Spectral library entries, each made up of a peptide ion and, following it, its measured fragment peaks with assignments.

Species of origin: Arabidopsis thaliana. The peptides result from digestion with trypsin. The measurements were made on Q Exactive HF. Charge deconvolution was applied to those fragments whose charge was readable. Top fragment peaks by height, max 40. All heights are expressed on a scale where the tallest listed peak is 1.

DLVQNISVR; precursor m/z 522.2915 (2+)
[
84.0814(0.12)
86.0969(0.61) imm(L/I)
101.0716(0.08) imm(Q)
110.0717(0.11)
115.0869(0.13)
120.0810(0.29)
129.1022(0.30)
130.0864(0.13)
136.0757(0.15)
143.0813(0.13)
147.1129(0.26)
173.1286(0.11)
175.1190(0.22) y1
181.0969(0.13)
185.1645(0.10)
187.1080(0.10) int SV
187.1438(0.15)
199.1079(0.08)
201.1233(0.97) a2
215.1384(0.07)
216.0977(0.07)
228.1342(0.19) int VQ
229.1182(0.90) b2
258.1081(0.23)
261.1572(0.08)
294.1805(0.11)
328.1847(0.16) b3
349.7016(0.10) y6-H2O^2
361.2203(0.21) y3
474.3091(0.14)
550.3371(0.10)
588.3464(0.49) y5
699.3794(0.16) y6-NH3
716.4052(1.00) y6
730.3871(0.08)
767.3921(0.09)
783.4088(0.11)
815.4733(0.53) y7
896.5020(0.08)
897.4584(0.35)
]
Probability: 0.90